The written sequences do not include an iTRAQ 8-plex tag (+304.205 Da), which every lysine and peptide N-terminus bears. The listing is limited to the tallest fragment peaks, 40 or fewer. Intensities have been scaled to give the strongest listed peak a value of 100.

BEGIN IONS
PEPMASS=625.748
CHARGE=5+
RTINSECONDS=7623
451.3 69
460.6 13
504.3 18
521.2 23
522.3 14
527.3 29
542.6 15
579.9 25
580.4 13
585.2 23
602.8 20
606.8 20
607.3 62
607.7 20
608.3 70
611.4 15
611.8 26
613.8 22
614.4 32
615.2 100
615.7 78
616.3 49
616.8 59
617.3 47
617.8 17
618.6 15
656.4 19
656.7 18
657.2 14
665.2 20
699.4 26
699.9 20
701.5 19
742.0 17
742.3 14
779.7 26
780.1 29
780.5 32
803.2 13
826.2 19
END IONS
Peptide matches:
- SKELTTEIDNNIEQISSYK	0.90
Modifications: only the fixed ones
Explained intensity: 10%
Cleavages seen: 3 of 18
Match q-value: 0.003
From protein: Keratin, type I cytoskeletal 10 (KRT10, P13645)
Location: 344-362
Protein's organism: Homo sapiens
Fragment annotation:
y1	451.3
y2	614.4
y3	701.5

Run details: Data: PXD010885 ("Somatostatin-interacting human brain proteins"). Taxon: Homo sapiens. Recorded for this sample: material: brain frontal lobe extract; clinical group: non-dementia postmortem; extract: streptavidin affinity capture eluate with biotinylated somatostatin peptide baits; mixed baits: SST28, SST14, SST14Δ7–10 control. enzyme=trypsin. Spectra from Orbitrap Fusion ETD, fragmentation method CID. Fragment m/z values are accurate only to about 0.5.